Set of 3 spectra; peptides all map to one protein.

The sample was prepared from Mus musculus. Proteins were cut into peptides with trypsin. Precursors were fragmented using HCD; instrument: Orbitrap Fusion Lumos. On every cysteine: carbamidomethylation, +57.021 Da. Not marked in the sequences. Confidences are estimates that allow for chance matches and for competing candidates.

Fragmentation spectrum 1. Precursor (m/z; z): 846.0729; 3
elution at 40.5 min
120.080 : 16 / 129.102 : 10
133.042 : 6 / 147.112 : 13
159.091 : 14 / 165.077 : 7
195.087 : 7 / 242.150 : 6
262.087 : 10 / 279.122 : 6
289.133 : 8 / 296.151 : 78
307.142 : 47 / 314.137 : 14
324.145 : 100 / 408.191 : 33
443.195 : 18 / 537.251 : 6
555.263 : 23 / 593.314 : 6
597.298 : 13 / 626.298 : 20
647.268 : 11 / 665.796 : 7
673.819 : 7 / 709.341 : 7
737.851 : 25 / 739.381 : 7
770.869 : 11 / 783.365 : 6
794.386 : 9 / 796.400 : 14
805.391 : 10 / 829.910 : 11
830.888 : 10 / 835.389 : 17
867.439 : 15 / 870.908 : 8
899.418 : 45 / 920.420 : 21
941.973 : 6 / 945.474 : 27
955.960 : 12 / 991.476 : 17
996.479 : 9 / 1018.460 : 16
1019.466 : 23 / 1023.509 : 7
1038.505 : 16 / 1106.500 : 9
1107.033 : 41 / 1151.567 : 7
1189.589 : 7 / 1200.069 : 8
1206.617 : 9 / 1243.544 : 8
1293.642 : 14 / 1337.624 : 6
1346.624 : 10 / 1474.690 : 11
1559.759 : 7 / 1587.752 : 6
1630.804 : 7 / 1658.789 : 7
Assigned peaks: 147.112 y_1; 307.142 y_2; 408.191 y_3; 555.263 y_4; 626.298 y_5; 739.381 y_6; 796.400 y_7; 867.439 y_8; 996.479 y_9; 1206.617 y_11; 1293.642 y_12; 945.474 y_17 2+; 1038.505 y_19 2+; 1107.033 y_20 2+; 1200.069 y_21 2+; 324.145 b_2; 647.268 b_5; 1243.544 b_10; 665.796 b_11 2+; 770.869 b_13 2+; 835.389 b_14 2+; 870.908 b_15 2+; 899.418 b_16 2+; 955.960 b_17 2+; 991.476 b_18 2+; 129.102 y_1-H2O; 289.133 y_2-H2O; 537.251 y_4-H2O; 1189.589 y_11-NH3; 443.195 b_3-H2O; 296.151 a_2; 242.150 internal AGL; 262.087 internal TC; 120.080 Imm-F; 133.042 Imm-C(cam); 159.091 Imm-W
Candidate: HWHADLRPDDSPLEAGLAFTCK (firm)

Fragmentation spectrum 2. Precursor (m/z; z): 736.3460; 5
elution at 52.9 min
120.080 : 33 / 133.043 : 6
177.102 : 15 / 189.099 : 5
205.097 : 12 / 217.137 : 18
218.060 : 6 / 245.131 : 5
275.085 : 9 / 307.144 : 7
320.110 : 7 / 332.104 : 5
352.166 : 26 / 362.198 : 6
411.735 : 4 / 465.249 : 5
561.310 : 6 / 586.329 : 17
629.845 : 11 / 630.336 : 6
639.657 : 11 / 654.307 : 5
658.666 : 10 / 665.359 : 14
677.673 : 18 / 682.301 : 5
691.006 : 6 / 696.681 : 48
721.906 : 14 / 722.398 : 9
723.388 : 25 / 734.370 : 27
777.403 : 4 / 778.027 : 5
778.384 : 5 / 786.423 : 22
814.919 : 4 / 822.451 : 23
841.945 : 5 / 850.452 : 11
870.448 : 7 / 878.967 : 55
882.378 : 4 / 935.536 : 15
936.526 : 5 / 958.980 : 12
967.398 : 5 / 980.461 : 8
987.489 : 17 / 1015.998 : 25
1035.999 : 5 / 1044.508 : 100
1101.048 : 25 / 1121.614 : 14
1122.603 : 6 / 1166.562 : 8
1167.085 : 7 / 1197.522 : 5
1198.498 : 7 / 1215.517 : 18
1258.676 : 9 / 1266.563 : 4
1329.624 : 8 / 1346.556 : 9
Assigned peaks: 586.329 y_5; 723.388 y_6; 362.198 y_6 2+; 822.451 y_7; 411.735 y_7 2+; 935.536 y_8; 1121.614 y_9; 561.310 y_9 2+; 1258.676 y_10; 629.845 y_10 2+; 665.359 y_11 2+; 721.906 y_12 2+; 786.423 y_13 2+; 850.452 y_14 2+; 878.967 y_15 2+; 958.980 y_16 2+; 639.657 y_16 3+; 987.489 y_17 2+; 658.666 y_17 3+; 1015.998 y_18 2+; 677.673 y_18 3+; 1044.508 y_19 2+; 696.681 y_19 3+; 1101.048 y_20 2+; 734.370 y_20 3+; 1166.562 y_21 2+; 980.461 y_27 3+; 205.097 b_2; 352.166 b_3; 465.249 b_4; 682.301 b_6; 1215.517 b_12; 1346.556 b_13; 841.945 y_14-NH3 2+; 870.448 y_15-NH3 2+; 1035.999 y_19-NH3 2+; 1197.522 b_12-H2O; 1198.498 b_12-NH3; 177.102 a_2; 654.307 a_6; 217.137 internal ML-CO; 218.060 internal GC; 245.131 internal ML; 320.110 internal GMM; 332.104 internal GGGC; 120.080 Imm-F; 133.043 Imm-C(cam)
Candidate: GFFLGCGFNSAGMMLGGGCGQELAHWIVHGRPEK (firm)

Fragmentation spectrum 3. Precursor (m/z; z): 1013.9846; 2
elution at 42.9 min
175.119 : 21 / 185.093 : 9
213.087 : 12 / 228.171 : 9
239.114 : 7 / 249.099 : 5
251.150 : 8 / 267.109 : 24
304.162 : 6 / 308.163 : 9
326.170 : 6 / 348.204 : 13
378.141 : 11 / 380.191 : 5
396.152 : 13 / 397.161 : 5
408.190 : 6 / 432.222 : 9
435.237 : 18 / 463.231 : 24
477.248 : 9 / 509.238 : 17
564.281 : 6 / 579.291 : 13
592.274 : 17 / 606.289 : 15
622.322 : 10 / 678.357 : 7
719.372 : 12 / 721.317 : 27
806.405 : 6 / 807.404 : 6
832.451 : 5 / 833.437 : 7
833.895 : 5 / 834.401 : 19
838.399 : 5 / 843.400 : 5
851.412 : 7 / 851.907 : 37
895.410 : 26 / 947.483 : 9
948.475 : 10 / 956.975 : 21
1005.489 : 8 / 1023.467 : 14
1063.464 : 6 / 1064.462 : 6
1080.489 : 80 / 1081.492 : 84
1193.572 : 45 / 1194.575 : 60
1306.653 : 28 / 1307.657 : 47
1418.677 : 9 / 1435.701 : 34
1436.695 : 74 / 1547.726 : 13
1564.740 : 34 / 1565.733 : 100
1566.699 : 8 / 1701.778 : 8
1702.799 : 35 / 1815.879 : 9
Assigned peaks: 175.119 y_1; 304.162 y_2; 432.222 y_3; 579.291 y_4; 678.357 y_5; 895.410 y_7; 1023.467 y_8; 1080.489 y_9; 1193.572 y_10; 1306.653 y_11; 1435.701 y_12; 1564.740 y_13; 851.412 y_14 2+; 213.087 b_2; 326.170 b_3; 463.231 b_4; 592.274 b_5; 721.317 b_6; 834.401 b_7; 947.483 b_8; 1063.464 y_9-NH3; 1418.677 y_12-NH3; 1547.726 y_13-NH3; 308.163 b_3-H2O; 185.093 a_2; 435.237 a_4; 564.281 a_5; 806.405 a_7; 239.114 internal HE-CO; 249.099 internal HE-H2O; 251.150 internal LH; 267.109 internal HE; 348.204 internal PLH; 378.141 internal HEE-H2O; 380.191 internal LHE; 396.152 internal HEE; 477.248 internal PLHE; 509.238 internal LHEE; 606.289 internal PLHEE; 719.372 internal PLHEEL; 1064.462 y_9-NH3 iso1; 1081.492 y_9 iso1; 1194.575 y_10 iso1
Candidate: DPLHEELLGQGCVFQER (firm)

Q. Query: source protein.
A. Sarcosine dehydrogenase, mitochondrial (Sardh, Q99LB7).

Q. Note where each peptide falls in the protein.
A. GFFLGCGFNSAGMMLGGGCGQELAHWIVHGRPEK (403-436), DPLHEELLGQGCVFQER (487-503), HWHADLRPDDSPLEAGLAFTCK (780-801).

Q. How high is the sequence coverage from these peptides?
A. 73 of 919 residues, which is 8%.